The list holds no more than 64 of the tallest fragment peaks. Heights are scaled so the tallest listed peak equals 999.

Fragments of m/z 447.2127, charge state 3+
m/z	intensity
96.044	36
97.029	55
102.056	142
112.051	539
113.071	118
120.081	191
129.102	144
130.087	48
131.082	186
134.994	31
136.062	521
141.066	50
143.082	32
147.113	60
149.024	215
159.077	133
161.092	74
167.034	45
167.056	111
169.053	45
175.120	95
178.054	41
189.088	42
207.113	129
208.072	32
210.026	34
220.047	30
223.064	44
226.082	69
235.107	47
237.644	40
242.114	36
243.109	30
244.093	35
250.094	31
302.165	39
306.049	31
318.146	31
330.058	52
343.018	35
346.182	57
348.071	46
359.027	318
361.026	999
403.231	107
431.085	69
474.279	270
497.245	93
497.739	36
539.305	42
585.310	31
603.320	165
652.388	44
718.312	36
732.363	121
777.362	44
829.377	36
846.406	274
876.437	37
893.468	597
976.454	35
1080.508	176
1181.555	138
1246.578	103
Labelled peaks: y1 +K (147.113), y4 +GNR (474.279), y4^2 (237.644), y5 +E (603.320), y5^2 (302.165), y6 +E (732.363), y7 +N (846.406), y8^2 +F (497.245), y9 +S (1080.508), y10 +T (1181.555), b2 +GT (159.077), y1-H2O (129.102), y1-NH3 (130.087), y5-H2O (585.310), y7-NH3 (829.377), y8-NH3 (976.454), b2-H2O (141.066), b3-H2O (242.114), a2 (131.082), immonium E (102.056), immonium F (120.081)
Possible peptides:
* GTTSFNEEGNRK | secure
Calculated monoisotopic mass: 1338.6164 Da
Precursor mass error: -0.1 ppm
Cleavages seen: 8 of 11
Protein match: Nucleolar protein NET1 (NET1, P47035)
Protein positions: 837-848
Order taken from the database: G1-T2, G9-R11

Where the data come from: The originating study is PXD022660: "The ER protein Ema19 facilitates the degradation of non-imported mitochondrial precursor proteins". Species in the dataset: Chlamydomonas reinhardtii and Saccharomyces cerevisiae. Sample conditions: material: cell lysate; medium: full medium with 2% glucose; extract: GFP-Trap co-immunoprecipitation, on-bead tryptic digest. enzyme=trypsin. Analysis was carried out on Q Exactive HF. Where isotope peaks gave a fragment's charge, it was converted to its singly charged m/z.